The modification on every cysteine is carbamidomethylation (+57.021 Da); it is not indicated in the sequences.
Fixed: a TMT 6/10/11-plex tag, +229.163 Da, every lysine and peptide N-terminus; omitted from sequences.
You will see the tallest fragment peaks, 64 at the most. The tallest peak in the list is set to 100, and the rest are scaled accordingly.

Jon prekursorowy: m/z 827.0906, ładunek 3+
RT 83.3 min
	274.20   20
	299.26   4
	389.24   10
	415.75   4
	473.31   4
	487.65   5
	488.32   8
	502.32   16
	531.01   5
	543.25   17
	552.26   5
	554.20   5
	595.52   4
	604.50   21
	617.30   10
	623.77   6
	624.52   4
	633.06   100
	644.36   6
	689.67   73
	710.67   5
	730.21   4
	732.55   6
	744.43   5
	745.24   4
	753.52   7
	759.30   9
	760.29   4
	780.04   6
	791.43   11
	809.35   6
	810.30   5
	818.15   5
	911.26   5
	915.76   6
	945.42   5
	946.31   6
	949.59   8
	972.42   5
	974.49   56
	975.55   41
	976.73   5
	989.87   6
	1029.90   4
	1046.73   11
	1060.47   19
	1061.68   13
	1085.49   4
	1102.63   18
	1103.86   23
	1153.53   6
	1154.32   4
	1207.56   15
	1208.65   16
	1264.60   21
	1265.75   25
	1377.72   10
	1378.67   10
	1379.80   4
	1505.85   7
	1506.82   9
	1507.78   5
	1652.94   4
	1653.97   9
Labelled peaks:
- 274.20: y2 +VR
- 389.24: y3 +D
- 502.32: y4 +L
- 617.30: y5 +D
- 974.49: y8 +FPL
- 1102.63: y9 +Q
- 710.67: y12 2+ +FGL
- 543.25: b3 +EAL
- 644.36: b4 +T
- 945.42: b7 +DAD
- 1060.47: b8 +D
- 1207.56: b9 +F
- 604.50: b9 2+
- 1264.60: b10 +G
- 633.06: b10 2+
- 1377.72: b11 +L
- 689.67: b11 2+
- 1505.85: b12 +Q
- 753.52: b12 2+
- 1652.94: b13 +F
- 1103.86: b18 2+
- 1085.49: y9-NH3
- 623.77: b10-H2O 2+
- 744.43: b12-H2O 2+
- 975.55: y8 M+1
- 1378.67: b11 M+1
Leading candidate: EALTDADDFGLQFPLDLDVR, 0.99
Modifications: only the fixed ones; Theoretical neutral mass: 2478.2481 Da; Precursor error: +0.7 ppm; Explained intensity: 68%; Backbone bonds with an ion: 13 of 19; Species: Homo sapiens; Precursor neutral mass: 2478.250 Da

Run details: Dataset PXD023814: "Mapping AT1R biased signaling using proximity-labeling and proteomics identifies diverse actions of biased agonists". Species sampled: Homo sapiens. Sample details: material: cells (streptavidin-enriched proximity-labeled proteins); genotype: doxycycline-inducible AT1R-APEX overexpression; extract: biotin-streptavidin enrichment; method: TMT multiplexed labeling, Orbitrap. Enzyme used for proteolysis: trypsin. How were the ions fragmented? By CID. The fragment scans are low resolution (about ±0.5 m/z).